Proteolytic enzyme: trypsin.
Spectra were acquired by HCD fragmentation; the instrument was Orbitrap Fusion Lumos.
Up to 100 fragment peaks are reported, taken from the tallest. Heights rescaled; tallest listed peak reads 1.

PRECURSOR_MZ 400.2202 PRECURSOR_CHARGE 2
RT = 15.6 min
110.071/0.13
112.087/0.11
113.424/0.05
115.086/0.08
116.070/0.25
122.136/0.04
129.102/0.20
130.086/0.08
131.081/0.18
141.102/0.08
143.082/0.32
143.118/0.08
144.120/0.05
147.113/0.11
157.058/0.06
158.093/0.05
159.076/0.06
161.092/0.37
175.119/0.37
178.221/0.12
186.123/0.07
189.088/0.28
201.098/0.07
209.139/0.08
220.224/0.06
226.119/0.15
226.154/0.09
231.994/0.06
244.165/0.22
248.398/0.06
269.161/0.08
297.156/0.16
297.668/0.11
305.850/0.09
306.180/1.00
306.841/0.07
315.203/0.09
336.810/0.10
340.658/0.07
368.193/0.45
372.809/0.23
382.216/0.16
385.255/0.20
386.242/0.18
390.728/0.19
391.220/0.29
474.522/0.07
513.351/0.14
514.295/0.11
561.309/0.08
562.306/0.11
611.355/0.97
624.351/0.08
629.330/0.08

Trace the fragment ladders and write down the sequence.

The 2+ precursor at m/z 400.2202 corresponds to a neutral mass of 798.426 Da.

For the y series, read from the C-terminus and start from water plus a proton (19.018):
y1 147.113: +128.095 = K
y2 244.165: +97.052 = P
y3 315.203: +71.038 = A
y4 386.242: +71.039 = A
y5 514.295: +128.053 = Q
y6 611.355: +97.060 = P
Last y -> MH+ (whole peptide): 188.08 = a mass that would fit G + M, or S + T

The steps fix <188.08>PQAAPK, where a mass stands for residues that they leave open.

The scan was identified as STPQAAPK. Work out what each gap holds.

188.08 Da is ST, whose residues add up to 188.080.
Its calculated mass is 798.424 Da, and the precursor gives 798.426.

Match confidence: confident
Assignments:
115.086 → internal AA-CO
129.102 → y1-H2O
130.086 → y1-NH3
143.082 → internal AA
147.113 → y1
161.092 → a2
189.088 → b2
226.119 → internal PQ
226.154 → y2-H2O
244.165 → y2
297.156 → internal PQA
297.668 → y6-NH3²⁺
306.180 → y6²⁺
315.203 → y3
368.193 → internal PQAA
386.242 → y4
391.220 → precursor-H2O²⁺
514.295 → y5
611.355 → y6